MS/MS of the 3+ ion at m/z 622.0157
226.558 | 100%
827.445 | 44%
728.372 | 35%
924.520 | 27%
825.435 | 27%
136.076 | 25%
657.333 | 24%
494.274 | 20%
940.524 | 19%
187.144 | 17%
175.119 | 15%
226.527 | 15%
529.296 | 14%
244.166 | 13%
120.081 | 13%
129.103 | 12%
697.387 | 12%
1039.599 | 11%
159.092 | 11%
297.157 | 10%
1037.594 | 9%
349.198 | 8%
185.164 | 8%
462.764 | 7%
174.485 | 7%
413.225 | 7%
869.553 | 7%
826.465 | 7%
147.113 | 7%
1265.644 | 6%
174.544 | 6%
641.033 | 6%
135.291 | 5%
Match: KLDATPAQVLVAYGVYR
Probability: 0.99
Mods: none
Calculated monoisotopic mass: 1863.0254 Da
Matched intensity: 57%
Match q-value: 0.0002
Protein match: NADP-dependent oxidoreductase domain-containing protein (FOMPIDRAFT_1022863, S8FMI1)
Position in protein: 239-255
Order taken from the database: K1-T5, P6-A7, G14-Y16
Fragment matches: 136.076 immonium Y, 175.119 y1, 297.157 int. PAQ, 349.198 b7 2+, 413.225 b8 2+, 462.764 b9 2+, 494.274 y4, 529.296 b5, 657.333 y5, 697.387 b7, 728.372 y6, 825.435 b8, 827.445 y7, 924.520 b9, 940.524 y8, 1037.594 b10, 1039.599 y9

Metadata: The sample was sourced from Fomitopsis pinicola. The protein sample was treated with trypsin for digestion. Measured on Orbitrap Exploris 480.